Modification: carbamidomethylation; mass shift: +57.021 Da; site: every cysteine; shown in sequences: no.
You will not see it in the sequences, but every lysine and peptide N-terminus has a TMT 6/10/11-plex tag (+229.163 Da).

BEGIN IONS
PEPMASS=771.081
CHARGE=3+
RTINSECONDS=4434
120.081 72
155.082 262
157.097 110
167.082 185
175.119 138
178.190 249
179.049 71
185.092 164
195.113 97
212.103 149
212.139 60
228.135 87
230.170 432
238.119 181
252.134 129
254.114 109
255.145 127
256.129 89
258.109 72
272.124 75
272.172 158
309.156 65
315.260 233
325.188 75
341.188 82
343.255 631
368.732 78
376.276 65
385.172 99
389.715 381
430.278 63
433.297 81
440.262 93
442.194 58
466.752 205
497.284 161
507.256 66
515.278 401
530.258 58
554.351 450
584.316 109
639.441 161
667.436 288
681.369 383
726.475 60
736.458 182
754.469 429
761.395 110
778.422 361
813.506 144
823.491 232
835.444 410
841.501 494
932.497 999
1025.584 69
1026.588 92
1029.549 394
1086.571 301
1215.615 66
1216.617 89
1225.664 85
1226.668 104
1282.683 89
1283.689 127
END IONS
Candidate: LPNLSSPSAEGPPGPPSGPAPR [99%]
Mods: only the fixed ones
Elemental formula: C99[13C]4H164N27[15N]O32
Explained intensity: 93%
Species: Homo sapiens
Residues whose order the peaks leave open: P2-N3, P7-S8, P19-A20
Ion assignments: 155.082 -> internal GP; 157.097 -> internal SP-28; 167.082 -> internal SP-18; 175.119 -> y_1; 185.092 -> internal SP; 195.113 -> internal PP; 212.103 -> internal PN; 228.135 -> internal NL; 230.170 -> whole tag; 238.119 -> internal PSA-18; 252.134 -> internal GPP; 254.114 -> internal SSP-18; 255.145 -> y_2-17; 256.129 -> internal PSA; 258.109 -> internal AEG; 272.124 -> internal SSP; 272.172 -> y_2; 309.156 -> internal GPPG; 315.260 -> a_1; 325.188 -> internal PNL; 341.188 -> y_7^2; 343.255 -> b_1; 385.172 -> internal PSAE; 389.715 -> y_8^2; 440.262 -> y_4; 442.194 -> internal PSAEG; 466.752 -> y_10^2; 497.284 -> y_5; 507.256 -> internal PPSGPA; 515.278 -> y_11^2; 554.351 -> b_3; 584.316 -> y_6; 639.441 -> a_4; 667.436 -> b_4; 681.369 -> y_7; 726.475 -> a_5; 736.458 -> b_5-18; 754.469 -> b_5; 761.395 -> y_8-17; 778.422 -> y_8; 813.506 -> a_6; 823.491 -> b_6-18; 835.444 -> y_9; 841.501 -> b_6; 932.497 -> y_10; 1025.584 -> b_8; 1029.549 -> y_11; 1086.571 -> y_12; 1215.615 -> y_13; 1216.617 -> y_13 iso1; 1225.664 -> b_10; 1226.668 -> b_10 iso1; 1282.683 -> b_11; 1283.689 -> b_11 iso1

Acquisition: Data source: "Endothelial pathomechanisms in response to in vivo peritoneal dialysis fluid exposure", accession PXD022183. Sample origin: Homo sapiens. The protease here was trypsin. Mass spectrometer Q Exactive, fragmentation HCD.